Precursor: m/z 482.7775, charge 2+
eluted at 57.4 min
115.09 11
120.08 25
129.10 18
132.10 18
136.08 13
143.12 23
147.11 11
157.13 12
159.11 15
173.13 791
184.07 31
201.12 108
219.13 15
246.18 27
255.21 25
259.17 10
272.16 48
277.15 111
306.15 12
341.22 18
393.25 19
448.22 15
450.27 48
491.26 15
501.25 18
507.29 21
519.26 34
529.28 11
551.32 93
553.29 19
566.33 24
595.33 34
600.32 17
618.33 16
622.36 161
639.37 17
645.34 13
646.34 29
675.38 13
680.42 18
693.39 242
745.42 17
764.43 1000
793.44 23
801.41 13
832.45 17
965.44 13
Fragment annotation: y1 at 147.11, y2 at 246.18, y3 at 393.25, y4 at 450.27, y5 at 551.32, y6 at 622.36, y7 at 693.39, y8 at 764.43, b2 at 201.12, b3 at 272.16, y1-H2O at 129.10, y7-H2O at 675.38, a2 at 173.13, int. TGF at 306.15, imm. F at 120.08
Putative peptide: SIAAATGFVK [near certain, 99%]
Mods: none
Elemental formula: C44H73N11O13
Monoisotopic mass: 963.5389 Da
Precursor mass error: +1.6 ppm
Share of listed intensity explained: 79%
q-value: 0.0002
Source protein: Alpha-synuclein (SNCA, P37840)
Protein's organism: Homo sapiens
Observed mass: 963.540 Da
Order taken from the database: S1-I2

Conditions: Material from Homo sapiens was analysed. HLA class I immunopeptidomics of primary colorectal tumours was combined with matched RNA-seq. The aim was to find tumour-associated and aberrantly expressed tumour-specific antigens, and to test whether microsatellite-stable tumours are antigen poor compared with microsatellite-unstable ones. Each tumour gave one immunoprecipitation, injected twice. Sample details: material: primary tumor tissue (colon); clinical group: gastrointestinal stromal tumor; extract: HLA class I peptides (W6/32 immunoprecipitation). Was there a digestion step? No, the peptides were measured without protease treatment. MS instrument: Orbitrap Ascend.